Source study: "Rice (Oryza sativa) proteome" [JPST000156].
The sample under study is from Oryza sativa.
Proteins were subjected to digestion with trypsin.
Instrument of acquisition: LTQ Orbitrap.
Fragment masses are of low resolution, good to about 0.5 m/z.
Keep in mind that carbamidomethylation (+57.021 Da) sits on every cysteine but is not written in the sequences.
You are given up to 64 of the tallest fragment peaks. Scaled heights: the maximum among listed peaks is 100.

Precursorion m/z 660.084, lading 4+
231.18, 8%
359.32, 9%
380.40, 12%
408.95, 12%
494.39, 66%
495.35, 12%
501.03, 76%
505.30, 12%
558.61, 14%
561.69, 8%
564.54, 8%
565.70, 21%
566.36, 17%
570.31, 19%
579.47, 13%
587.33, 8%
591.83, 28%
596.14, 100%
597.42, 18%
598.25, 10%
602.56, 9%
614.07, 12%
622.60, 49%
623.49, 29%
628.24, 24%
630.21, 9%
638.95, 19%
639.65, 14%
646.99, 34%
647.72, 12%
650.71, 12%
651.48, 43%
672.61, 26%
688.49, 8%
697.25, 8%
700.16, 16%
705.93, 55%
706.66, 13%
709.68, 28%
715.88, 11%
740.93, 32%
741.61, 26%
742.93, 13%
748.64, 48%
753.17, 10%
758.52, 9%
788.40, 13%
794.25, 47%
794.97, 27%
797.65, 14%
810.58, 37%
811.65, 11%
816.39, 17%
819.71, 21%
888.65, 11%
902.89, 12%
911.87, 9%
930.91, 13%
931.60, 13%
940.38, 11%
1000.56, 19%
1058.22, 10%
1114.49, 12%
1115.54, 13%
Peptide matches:
* EKHKGSFETIHVEDALGHQFATR (confidence 0.99)
Monoisotopic mass: 2636.3095 Da
Share of listed intensity explained: 47%
Bonds covered: 12 of 22
Measured neutral mass: 2636.307 Da
Peak identities: 501.03 [y9(2+)], 494.39 [y4], 705.93 [y19(3+)], 622.60 [y5 or y11(2+)], 748.64 [y20(3+)], 794.25 [y21(3+)], 810.58 [b14-H2O(2+)], 740.93 [y13(2+)], 672.61 [y12(2+)], 819.71 [b14(2+)], 1000.56 [y9], 816.39 [y7], 797.65 [y14(2+)], 558.61 [y10(2+)], 1115.54 [y10], 579.47 [b10(2+)], 408.95 [y7(2+)], 495.35 [y4 M+1], 505.30 [b4-H2O], 380.40 [y6(2+)], 940.38 [b17(2+)], 1058.22 [y19(2+)], 753.17 [b13-H2O(2+)], 697.25 [b12(2+)]